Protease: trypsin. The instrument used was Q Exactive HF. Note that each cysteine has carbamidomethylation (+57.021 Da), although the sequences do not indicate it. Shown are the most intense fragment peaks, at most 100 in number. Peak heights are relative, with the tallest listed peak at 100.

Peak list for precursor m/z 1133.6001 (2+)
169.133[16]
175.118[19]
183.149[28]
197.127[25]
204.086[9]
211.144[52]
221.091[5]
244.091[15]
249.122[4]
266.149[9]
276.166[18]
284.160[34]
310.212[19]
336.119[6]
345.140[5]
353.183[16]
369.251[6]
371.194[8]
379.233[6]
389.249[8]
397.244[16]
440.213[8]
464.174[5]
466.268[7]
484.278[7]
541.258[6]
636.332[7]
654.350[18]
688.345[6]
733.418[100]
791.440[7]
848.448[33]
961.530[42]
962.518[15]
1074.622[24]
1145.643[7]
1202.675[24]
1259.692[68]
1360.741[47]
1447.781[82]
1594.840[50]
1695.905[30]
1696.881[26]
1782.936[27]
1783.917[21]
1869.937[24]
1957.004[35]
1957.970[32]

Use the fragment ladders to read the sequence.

The precursor sits at m/z 1133.6001 with charge 2+, so the neutral mass is 2265.186 Da.

With water plus a proton (19.018) as the starting point, the y ladder from the C-terminus reads:
y1 175.118: +156.100 = R
y2 276.166: +101.048 = T
y3 389.249: +113.083 = L/I
y? 733.418: +344.169 = unidentified residues
y? 848.448: +115.030 = D
y? 961.530: +113.082 = L/I
y? 1074.622: +113.092 = L/I
y? 1145.643: +71.021 = A
y? 1202.675: +57.032 = G
y? 1259.692: +57.017 = G
y? 1360.741: +101.049 = T
y? 1447.781: +87.040 = S
y? 1594.840: +147.059 = F
y? 1695.905: +101.065 = T
y? 1782.936: +87.031 = S
y? 1957.004: +174.068 = maybe S + S
Delta (MH+ - last y): 309.19 = unidentified residues

b ions read from the N-terminal end; the starting point is a proton (1.007):
b2 211.144: +210.137 = a gap that fits L/I + P (order open)
b3 310.212: +99.068 = V
b4 397.244: +87.032 = S
b5 484.278: +87.034 = S

Result: {210.137}VSSSTFSTGGALLD{344.169}LTR, incomplete where a mass is shown. I and L are not distinguished.

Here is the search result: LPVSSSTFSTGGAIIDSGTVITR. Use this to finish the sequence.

LP accounts for the 210.137 gap (calc. 210.137).
SGTV accounts for the 344.169 gap (calc. 344.170).
Whole peptide: calculated 2265.185 Da, measured 2265.186.

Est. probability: 99%
Peak labels: int(PV-CO) at 169.133, y1 at 175.118, a2 at 183.149, int(PV) at 197.127, b2 at 211.144, int(TF) at 249.122, int(PVS-H2O) at 266.149, y2 at 276.166, int(PVS) at 284.160, b3 at 310.212, a4 at 369.251, int(PVSS) at 371.194, b4-H2O at 379.233, y3 at 389.249, b4 at 397.244, b5-H2O at 466.268, b5 at 484.278, b7-H2O at 654.350, y7 at 733.418, y8 at 848.448, y9 at 961.530, y10 at 1074.622, y11 at 1145.643, y12 at 1202.675, y13 at 1259.692, y14 at 1360.741, y15 at 1447.781, y16 at 1594.840, y17 at 1695.905, y18 at 1782.936, y19 at 1869.937, y20 at 1957.004